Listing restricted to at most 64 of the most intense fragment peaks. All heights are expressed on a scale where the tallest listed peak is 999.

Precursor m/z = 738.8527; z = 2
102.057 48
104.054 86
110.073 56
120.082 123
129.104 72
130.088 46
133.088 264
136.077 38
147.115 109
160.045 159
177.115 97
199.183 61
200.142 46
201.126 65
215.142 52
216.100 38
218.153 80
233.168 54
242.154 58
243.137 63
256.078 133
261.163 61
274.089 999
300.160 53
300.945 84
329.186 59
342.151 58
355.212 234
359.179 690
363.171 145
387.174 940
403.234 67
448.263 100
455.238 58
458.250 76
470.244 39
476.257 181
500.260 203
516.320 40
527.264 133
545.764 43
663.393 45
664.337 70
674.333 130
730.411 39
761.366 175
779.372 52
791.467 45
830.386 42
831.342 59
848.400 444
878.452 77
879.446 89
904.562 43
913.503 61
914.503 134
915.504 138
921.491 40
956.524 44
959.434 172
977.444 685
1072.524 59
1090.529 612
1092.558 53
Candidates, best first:
* (fo)-MNIIESSFGDHAK (highly likely, 90%)
Formula: C63H97N17O22S; Monoisotopic mass: 1475.6715 Da; Matched intensity: 72%; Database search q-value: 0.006; From protein: Maltose epimerase (KII88_02860, A0AB35FY18); Residues: 1-13; Organism: Leuconostoc gelidum; Precursor neutral mass: 1475.691 Da
Peak assignments: 147.115: y1 +K, 218.153: y2 +A, 355.212: y3 +H, 470.244: y4 +D, 527.264: y5 +G, 674.333: y6 +F, 761.366: y7 +S, 848.400: y8 +S, 977.444: y9 +E, 1090.529: y10 +I, 545.764: y10++, 160.045: b1 +(fo)-M, 274.089: b2 +N, 387.174: b3 +I, 500.260: b4 +I, 129.104: y1-H2O, 130.088: y1-NH3, 200.142: y2-H2O, 201.126: y2-NH3, 830.386: y8-H2O, 959.434: y9-H2O, 1072.524: y10-H2O, 256.078: b2-H2O, 359.179: a3, 215.142: int(IE-CO), 243.137: int(IE), 102.057: E immonium, 104.054: M immonium, 110.073: H immonium, 120.082: F immonium

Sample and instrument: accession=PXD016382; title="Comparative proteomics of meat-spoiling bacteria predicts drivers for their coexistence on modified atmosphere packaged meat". Conditions of this sample: material: bacterial cells; medium: meat simulation medium; time: exponential growth phase. The protein sample was treated with trypsin for digestion. Instrument: Q Exactive HF-X, HCD.